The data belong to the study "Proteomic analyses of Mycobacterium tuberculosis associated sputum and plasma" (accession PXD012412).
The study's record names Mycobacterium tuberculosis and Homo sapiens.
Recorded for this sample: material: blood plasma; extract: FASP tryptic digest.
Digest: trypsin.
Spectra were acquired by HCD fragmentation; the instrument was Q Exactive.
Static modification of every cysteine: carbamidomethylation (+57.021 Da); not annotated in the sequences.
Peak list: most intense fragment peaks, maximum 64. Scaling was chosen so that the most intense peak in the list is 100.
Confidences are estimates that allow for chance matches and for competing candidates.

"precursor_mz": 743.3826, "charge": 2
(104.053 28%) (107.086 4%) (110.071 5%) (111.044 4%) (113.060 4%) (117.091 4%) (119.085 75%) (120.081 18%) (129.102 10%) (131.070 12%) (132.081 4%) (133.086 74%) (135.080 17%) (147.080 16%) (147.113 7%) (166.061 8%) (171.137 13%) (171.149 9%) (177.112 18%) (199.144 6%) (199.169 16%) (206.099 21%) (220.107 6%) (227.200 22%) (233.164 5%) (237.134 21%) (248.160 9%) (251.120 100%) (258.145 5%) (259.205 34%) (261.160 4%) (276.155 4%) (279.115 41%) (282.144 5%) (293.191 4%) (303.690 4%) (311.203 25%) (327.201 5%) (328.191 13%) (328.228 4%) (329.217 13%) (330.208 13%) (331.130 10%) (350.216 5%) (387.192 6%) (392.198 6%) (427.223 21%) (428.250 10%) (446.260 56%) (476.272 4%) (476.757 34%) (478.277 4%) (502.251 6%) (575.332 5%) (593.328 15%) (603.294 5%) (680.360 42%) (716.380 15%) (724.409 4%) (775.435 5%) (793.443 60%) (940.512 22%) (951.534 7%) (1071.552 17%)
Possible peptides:
1. LERM[+15.9949]FLSFPTTK, probability 90%
Modified residues: oxidation on M4 | Elemental formula: C68H108N16O19S | Error: -12.8 ppm | Bonds covered: 7 of 11 | Termini: one end was not made by the enzyme | Order not shown by the fragments: L1-M4, P9-T10
Fragment ions:
(104.053 28%)(M immonium) (107.086 4%)(?) (110.071 5%)(?) (111.044 4%)(?) (113.060 4%)(?) (117.091 4%)(?) (119.085 75%)(?) (120.081 18%)(F immonium) (129.102 10%)(y1-H2O+) (131.070 12%)(?) (132.081 4%)(?) (133.086 74%)(?) (135.080 17%)(?) (147.080 16%)(?) (147.113 7%)(y1+) (166.061 8%)(?) (171.137 13%)(?) (171.149 9%)(?) (177.112 18%)(?) (199.144 6%)(?) (199.169 16%)(?) (206.099 21%)(?) (220.107 6%)(?) (227.200 22%)(?) (233.164 5%)(?) (237.134 21%)(?) (248.160 9%)(y2+) (251.120 100%)(?) (258.145 5%)(?) (259.205 34%)(?) (261.160 4%)(?) (276.155 4%)(?) (279.115 41%)(?) (282.144 5%)(?) (293.191 4%)(?) (303.690 4%)(?) (311.203 25%)(?) (327.201 5%)(?) (328.191 13%)(?) (328.228 4%)(?) (329.217 13%)(?) (330.208 13%)(?) (331.130 10%)(?) (350.216 5%)(?) (387.192 6%)(?) (392.198 6%)(?) (427.223 21%)(?) (428.250 10%)(y4-H2O+) (446.260 56%)(y4+) (476.272 4%)(?) (476.757 34%)(?) (478.277 4%)(?) (502.251 6%)(?) (575.332 5%)(?) (593.328 15%)(y5+) (603.294 5%)(?) (680.360 42%)(y6+) (716.380 15%)(?) (724.409 4%)(?) (775.435 5%)(y7-H2O+) (793.443 60%)(y7+) (940.512 22%)(y8+) (951.534 7%)(?) (1071.552 17%)(?)